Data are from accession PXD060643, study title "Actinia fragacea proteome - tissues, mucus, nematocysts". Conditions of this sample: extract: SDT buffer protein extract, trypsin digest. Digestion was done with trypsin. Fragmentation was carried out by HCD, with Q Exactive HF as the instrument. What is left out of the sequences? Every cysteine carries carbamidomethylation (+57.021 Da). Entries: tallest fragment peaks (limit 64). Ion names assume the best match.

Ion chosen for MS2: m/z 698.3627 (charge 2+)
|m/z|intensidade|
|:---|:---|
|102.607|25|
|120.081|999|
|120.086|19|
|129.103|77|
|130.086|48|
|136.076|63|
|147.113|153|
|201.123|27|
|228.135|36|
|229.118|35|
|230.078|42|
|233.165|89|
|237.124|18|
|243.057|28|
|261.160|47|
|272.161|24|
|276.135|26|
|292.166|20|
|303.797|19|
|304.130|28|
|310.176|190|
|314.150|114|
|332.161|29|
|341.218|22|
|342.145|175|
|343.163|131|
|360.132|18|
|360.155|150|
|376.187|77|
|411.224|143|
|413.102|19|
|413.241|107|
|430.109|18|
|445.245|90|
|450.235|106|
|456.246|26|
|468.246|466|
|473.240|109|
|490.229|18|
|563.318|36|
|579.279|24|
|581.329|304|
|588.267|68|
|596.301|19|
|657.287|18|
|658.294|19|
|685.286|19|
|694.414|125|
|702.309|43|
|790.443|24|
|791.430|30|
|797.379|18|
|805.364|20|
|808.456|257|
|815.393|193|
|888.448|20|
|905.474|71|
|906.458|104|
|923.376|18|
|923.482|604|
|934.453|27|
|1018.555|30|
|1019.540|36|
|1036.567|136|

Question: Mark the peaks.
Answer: y1 147.11, y2 310.18, y3 411.22, y4 468.25, y5 581.33, y6 694.41, y7 808.46, y8 923.48, y9 1036.57, b3 360.16, b4 473.24, b5 588.27, b6 702.31, b7 815.39, y1-H2O 129.10, y1-NH3 130.09, y2-H2O 292.17, y4-H2O 450.24, y5-H2O 563.32, y7-H2O 790.44, y7-NH3 791.43, y8-H2O 905.47, y8-NH3 906.46, y9-H2O 1018.56, y9-NH3 1019.54, b3-H2O 342.15, b6-NH3 685.29, b7-H2O 797.38, a3 332.16, a4 445.25, internal LD-CO 201.12, internal NL 228.14, internal LD 229.12, internal DN 230.08, internal FL-CO 233.17, internal FL 261.16, internal LGT 272.16, internal NLL 341.22, internal LDN 343.16, internal FLD 376.19, internal LDNL 456.25, internal FLDN 490.23, imm(F) 120.08, imm(Y) 136.08

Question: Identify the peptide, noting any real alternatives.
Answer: [-17.0265]-QTFLDNLLGTYK
Confidence: 99%

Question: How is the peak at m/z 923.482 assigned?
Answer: m/z 923.482 is assigned as y8, that is, the last 8 residues (DNLLGTYK), charge 1+.

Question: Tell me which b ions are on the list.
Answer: b3, b4, b5, b6 and b7.